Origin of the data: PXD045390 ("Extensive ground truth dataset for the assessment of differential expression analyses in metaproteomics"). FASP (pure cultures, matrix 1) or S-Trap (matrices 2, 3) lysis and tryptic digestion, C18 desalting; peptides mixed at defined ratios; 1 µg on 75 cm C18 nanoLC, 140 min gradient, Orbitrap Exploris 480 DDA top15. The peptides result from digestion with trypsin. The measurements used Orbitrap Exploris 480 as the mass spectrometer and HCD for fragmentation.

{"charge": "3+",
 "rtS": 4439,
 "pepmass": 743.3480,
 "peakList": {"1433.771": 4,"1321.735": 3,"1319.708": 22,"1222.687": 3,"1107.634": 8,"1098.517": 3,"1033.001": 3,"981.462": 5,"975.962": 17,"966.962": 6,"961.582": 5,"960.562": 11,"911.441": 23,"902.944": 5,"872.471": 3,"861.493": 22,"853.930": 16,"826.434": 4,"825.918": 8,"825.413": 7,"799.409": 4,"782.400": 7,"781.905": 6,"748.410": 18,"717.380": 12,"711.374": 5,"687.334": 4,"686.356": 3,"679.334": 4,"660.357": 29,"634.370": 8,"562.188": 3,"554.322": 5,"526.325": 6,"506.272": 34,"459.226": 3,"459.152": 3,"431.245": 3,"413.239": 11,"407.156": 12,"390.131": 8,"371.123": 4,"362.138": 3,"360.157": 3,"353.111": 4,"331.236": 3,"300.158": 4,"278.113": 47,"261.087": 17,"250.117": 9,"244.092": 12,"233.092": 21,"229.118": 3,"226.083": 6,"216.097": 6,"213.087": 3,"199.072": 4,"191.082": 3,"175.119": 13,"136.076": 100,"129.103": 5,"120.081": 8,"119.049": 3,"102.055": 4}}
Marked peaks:
imm(Y): 136.076
b2: 278.113
y4: 506.272
y11^2: 660.357
y16^2: 911.441
y7: 861.493
y11: 1319.708
y6: 748.410
y17^2: 975.962
b2-NH3: 261.087
y15^2: 853.930
y1: 175.119
y12^2: 717.380
internal NE: 244.092
b3: 407.156
y8: 960.562
a2: 250.117
b3-NH3: 390.131
imm(F): 120.081
y9: 1107.634
y14^2+i: 825.918
y5: 634.370
y13^2+i: 782.400
y14^2: 825.413
y13^2: 781.905
internal NE-CO: 216.097
y17-H2O^2: 966.962
internal NE-H2O: 226.083
y9^2: 554.322
imm(E): 102.055
y12: 1433.771
internal PD: 213.087
y7^2: 431.245
internal PDFV: 459.226
internal PDF: 360.157
Proposed sequence: YNEDGSENPDFVLNKPAYR
Assignment confidence: high
Precursor error: +1.8 ppm; Matched intensity: 80%; Bond coverage: 14 of 18; Observed mass: 2227.022 Da